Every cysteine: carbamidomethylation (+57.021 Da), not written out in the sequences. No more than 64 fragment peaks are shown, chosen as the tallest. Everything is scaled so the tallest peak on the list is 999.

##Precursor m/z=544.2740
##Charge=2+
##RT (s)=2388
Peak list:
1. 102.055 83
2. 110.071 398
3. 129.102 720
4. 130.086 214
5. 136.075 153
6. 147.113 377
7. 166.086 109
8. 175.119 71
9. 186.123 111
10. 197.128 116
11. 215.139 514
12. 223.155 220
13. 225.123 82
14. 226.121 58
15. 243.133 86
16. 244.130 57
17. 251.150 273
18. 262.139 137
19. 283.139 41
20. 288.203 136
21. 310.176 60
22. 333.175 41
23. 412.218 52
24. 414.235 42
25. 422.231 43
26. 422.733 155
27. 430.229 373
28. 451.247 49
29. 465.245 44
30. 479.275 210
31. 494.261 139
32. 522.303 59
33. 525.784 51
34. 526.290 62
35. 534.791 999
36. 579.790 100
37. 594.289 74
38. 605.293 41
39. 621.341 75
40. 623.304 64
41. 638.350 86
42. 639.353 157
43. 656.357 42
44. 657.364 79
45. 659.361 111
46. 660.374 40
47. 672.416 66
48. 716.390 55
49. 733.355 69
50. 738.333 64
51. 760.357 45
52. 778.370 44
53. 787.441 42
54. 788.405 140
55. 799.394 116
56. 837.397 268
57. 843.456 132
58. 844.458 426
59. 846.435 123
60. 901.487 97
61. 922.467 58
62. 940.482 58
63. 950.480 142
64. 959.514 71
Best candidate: HLVDEPSYK
Conf.: almost certain, 99%
Mods: none | Calculated monoisotopic mass: 1086.5346 Da | Matched intensity: 37% | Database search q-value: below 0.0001 | Residues the ladder does not order: P6-S7
Peak annotations: 102.055 [E immonium]; 110.071 [H immonium]; 129.102 [y1-H2O]; 130.086 [y1-NH3]; 136.075 [Y immonium]; 147.113 [y1]; 223.155 [a2]; 251.150 [b2]; 310.176 [y2]; 465.245 [b4]; 494.261 [y4]; 594.289 [b5]; 605.293 [y5-H2O]; 623.304 [y5]; 738.333 [y6]; 760.357 [b7-H2O]; 778.370 [b7]; 837.397 [y7]; 950.480 [y8]
Another precursor seems to contribute: ELGDKLPADK (2+), giving 243.133 [b2]; 262.139 [y2]; 333.175 [y3]; 430.229 [y4]; 656.357 [b6]; 843.456 [y8]

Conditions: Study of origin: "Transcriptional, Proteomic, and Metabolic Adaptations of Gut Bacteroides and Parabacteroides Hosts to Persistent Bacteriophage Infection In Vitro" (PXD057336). Proteins were proteolysed with trypsin. Fragmentation was carried out by HCD, with Orbitrap Exploris 480 as the instrument.